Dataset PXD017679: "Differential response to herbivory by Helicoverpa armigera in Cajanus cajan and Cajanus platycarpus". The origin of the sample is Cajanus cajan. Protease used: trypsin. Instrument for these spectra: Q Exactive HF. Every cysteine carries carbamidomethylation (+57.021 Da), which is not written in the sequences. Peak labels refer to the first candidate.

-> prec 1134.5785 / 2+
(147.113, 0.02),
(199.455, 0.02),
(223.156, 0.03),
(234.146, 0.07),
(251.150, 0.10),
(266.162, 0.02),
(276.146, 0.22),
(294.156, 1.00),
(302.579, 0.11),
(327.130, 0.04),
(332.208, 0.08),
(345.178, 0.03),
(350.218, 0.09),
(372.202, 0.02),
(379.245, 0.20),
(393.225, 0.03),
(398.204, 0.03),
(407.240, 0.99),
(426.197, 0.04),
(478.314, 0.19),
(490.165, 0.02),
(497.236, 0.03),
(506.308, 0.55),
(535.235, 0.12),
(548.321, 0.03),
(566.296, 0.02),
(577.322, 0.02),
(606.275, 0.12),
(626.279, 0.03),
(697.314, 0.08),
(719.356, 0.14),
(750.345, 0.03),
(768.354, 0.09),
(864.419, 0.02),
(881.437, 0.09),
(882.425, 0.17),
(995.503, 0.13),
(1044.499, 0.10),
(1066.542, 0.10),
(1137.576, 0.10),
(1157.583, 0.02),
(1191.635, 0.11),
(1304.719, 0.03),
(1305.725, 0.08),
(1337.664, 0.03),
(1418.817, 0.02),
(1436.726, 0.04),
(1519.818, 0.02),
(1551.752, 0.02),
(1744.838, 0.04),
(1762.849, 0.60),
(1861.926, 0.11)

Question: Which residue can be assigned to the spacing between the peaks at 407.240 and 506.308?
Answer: Subtraction gives 99.068, which matches the residue mass of valine (V) (99.068).

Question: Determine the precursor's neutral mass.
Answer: A neutral mass of 2267.142 Da follows from (m/z − 1.00728) × 2.

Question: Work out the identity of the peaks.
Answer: 147.113 = y1 | 234.146 = y2 | 535.235 = y5 | 606.275 = y6 | 719.356 = y7 | 882.425 = y8 | 995.503 = y9 | 1066.542 = y10 | 1137.576 = y11 | 1337.664 = y13 | 1436.726 = y14 | 1551.752 = y15 | 1762.849 = y17 | 1861.926 = y18 | 294.156 = b3 | 407.240 = b4 | 506.308 = b5 | 566.296 = b11 2+ | 345.178 = y3-H2O | 1744.838 = y17-H2O | 276.146 = b3-H2O | 266.162 = a3 | 379.245 = a4 | 478.314 = a5 | 223.156 = int(HL-CO) | 251.150 = int(HL) | 327.130 = int(PND) | 350.218 = int(VHL) | 426.197 = int(VPND) | 497.236 = int(PNDVA) | 626.279 = int(PNDVAE)

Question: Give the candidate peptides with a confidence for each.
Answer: GVHLVPNDVAEAALYLAGDESK - 0.99

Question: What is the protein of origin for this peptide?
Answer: Momilactone A synthase (KK1_022329, A0A151TNR0), residues 129 to 150.

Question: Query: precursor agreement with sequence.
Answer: Theoretical m/z 1134.5790; mass error -0.4 ppm.

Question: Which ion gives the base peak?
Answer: Peak m/z 294.156 -> b3: the first 3 residues (GVH), charge 1+.